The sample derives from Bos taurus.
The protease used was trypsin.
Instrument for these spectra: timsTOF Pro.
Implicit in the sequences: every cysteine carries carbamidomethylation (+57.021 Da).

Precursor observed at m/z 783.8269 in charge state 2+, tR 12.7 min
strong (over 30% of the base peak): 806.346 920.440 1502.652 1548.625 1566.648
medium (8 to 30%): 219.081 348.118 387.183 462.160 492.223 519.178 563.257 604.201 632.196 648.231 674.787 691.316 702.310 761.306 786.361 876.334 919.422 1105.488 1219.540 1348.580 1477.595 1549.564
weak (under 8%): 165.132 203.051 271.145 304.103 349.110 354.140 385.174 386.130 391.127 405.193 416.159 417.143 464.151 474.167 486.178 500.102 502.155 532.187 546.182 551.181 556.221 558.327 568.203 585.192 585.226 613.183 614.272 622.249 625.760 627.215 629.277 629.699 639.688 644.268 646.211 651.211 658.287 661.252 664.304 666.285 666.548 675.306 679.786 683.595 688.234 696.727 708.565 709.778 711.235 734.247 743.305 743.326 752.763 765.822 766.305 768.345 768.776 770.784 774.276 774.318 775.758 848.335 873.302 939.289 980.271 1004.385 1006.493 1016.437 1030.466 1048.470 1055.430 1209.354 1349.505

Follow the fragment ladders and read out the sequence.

The precursor appears at m/z 783.8269 with charge 2+; its neutral mass is 1565.639 Da.

y series, C-terminal residue first, counted from water plus a proton (19.018):
y 405.193: +386.175 = a gap (residues unknown)
y 492.223: +87.030 = S
y 563.257: +71.034 = A
y 691.316: +128.059 = Q
y 806.346: +115.030 = D
y 919.422: +113.076 = L/I
y 1048.470: +129.048 = E
y 1105.488: +57.018 = G
y 1219.540: +114.052 = N
y 1348.580: +129.040 = E
Delta (MH+ - last y): 218.07 = a mass that would fit A + M(+15.99), or M + S

The b ions, taken from the N-terminus, build up from a proton (1.007):
b2 219.081: +218.074 = a mass that would fit A + M(+15.99), or M + S
b3 348.118: +129.037 = E
b4 462.160: +114.042 = N
b5 519.178: +57.018 = G
b6 648.231: +129.053 = E
b7 761.306: +113.075 = L/I
b8 876.334: +115.028 = D
b9 1004.385: +128.051 = Q

These singly charged ions give only part of the sequence: [218.074]ENGELDQAS[386.175]. I and L are not distinguished.

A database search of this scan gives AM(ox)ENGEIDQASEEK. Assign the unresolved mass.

AM(ox) weighs 218.073, for the gap of 218.074.
EEK weighs 386.180, for the gap of 386.175.
Calculated mass 1565.652 Da; observed 1565.639 Da.

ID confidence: confident, 99%
Matched peaks:
1566.648  p
806.346  y7
1105.488  y10
1348.580  y12
563.257  y5
1477.595  y13-H2O
1219.540  y11
761.306  b7
492.223  y4
519.178  b5
648.231  b6
919.422  y8
462.160  b4
674.787  y12(2+)
387.183  y3-H2O
691.316  y6
348.118  b3
876.334  b8
219.081  b2
743.305  b7-H2O
1004.385  b9
1030.466  y9-H2O
405.193  y3
502.155  b5-NH3
1048.470  y9
666.285  y12-NH3(2+)
391.127  int M(ox)EN
848.335  a8